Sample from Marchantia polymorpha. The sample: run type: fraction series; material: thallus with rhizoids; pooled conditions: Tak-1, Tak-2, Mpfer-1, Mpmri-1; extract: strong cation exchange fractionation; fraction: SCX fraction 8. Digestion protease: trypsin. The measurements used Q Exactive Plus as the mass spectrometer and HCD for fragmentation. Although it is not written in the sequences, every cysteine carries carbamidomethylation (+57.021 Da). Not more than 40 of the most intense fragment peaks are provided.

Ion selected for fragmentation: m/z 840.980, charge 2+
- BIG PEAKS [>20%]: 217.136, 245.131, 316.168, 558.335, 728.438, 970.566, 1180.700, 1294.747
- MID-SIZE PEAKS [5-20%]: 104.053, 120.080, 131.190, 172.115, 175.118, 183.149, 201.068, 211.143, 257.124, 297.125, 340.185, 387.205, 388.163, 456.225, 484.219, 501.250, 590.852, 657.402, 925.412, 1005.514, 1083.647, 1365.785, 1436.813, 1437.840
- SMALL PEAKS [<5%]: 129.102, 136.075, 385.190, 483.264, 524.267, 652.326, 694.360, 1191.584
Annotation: 104.053 [immonium M], 175.118 [y1], 183.149 [internal PI-CO], 211.143 [internal PI], 217.136 [a2], 245.131 [b2], 257.124 [internal AAN], 316.168 [b3], 340.185 [internal PIE], 387.205 [b4], 484.219 [b5-NH3], 501.250 [b5], 558.335 [y5], 590.852 [y11^2+], 657.402 [y6], 694.360 [b7-NH3], 728.438 [y7], 970.566 [y9], 1083.647 [y10], 1180.700 [y11], 1294.747 [y12], 1365.785 [y13], 1436.813 [y14]
Peptide: MIAANPIELAVGNIVR
Certainty: secure, 99%
Formula: C74H129N21O21S
Order not shown by the fragments: M1-I2, E8-L9, G12-V15